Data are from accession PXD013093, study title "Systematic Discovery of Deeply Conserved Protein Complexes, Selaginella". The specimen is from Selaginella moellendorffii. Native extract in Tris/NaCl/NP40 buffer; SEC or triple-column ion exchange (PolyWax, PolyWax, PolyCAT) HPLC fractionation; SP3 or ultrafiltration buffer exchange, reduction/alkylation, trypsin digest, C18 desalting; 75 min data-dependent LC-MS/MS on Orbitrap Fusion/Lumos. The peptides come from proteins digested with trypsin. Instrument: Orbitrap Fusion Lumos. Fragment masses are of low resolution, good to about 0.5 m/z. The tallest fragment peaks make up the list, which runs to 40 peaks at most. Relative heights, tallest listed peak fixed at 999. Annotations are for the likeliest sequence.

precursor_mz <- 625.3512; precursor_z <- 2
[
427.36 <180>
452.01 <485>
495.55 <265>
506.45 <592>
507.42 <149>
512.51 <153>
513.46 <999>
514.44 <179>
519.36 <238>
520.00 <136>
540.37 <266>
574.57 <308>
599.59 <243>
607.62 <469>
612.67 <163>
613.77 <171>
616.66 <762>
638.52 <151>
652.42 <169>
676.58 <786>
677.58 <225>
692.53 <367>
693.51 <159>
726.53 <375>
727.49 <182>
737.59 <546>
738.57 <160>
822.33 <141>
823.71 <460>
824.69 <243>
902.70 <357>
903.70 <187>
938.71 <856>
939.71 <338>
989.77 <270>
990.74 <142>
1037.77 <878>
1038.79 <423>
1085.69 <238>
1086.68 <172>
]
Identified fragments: 427.36 is b4, 495.55 is y5-H2O, 513.46 is y5, 514.44 is y5+i, 574.57 is b5, 616.66 is precursor-H2O^2, 676.58 is y6, 677.58 is y6+i, 737.59 is b6, 738.57 is b6+i, 823.71 is y7, 824.69 is y7+i, 938.71 is y8, 939.71 is y8+i, 1037.77 is y9, 1038.79 is y9+i
Proposed peptide: VLVDFYPLAGR (firm)
Theoretical neutral mass: 1248.6867 Da
Mass error: +1.0 ppm
Share of listed intensity explained: 56%
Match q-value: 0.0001
Neutral mass: 1248.688 Da
Residues whose order the peaks leave open: V1-L2, P7-R11